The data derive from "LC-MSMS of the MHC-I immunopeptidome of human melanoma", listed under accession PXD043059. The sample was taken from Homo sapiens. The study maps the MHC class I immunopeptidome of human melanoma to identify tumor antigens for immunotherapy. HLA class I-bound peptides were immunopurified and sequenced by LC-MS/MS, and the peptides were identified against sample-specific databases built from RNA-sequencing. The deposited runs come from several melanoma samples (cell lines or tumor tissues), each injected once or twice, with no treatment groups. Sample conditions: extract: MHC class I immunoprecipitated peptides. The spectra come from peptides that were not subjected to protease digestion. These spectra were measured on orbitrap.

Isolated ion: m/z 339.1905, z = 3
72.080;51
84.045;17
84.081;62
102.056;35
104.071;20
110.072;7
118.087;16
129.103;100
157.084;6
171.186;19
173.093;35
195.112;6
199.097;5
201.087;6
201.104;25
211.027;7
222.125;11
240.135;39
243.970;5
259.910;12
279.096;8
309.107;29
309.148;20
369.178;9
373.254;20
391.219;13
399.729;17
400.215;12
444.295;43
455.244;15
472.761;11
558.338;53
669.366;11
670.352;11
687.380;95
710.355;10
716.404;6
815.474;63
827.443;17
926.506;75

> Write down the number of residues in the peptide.
Its length is 9 residues.

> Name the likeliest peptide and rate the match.
AEKENARVV, probability 99%

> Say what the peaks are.
687.38 [y6], 926.51 [y8-H2O], 815.47 [y7], 84.08 [Imm-K-NH3], 558.34 [y5], 72.08 [Imm-V], 444.30 [y4], 102.06 [Imm-E], 173.09 [a2], 373.25 [y3], 399.73 [y7-NH3++], 84.05 [Imm-E-H2O], 118.09 [y1], 472.76 [y8++], 670.35 [y6-NH3], 669.37 [y6-H2O], 201.09 [b2]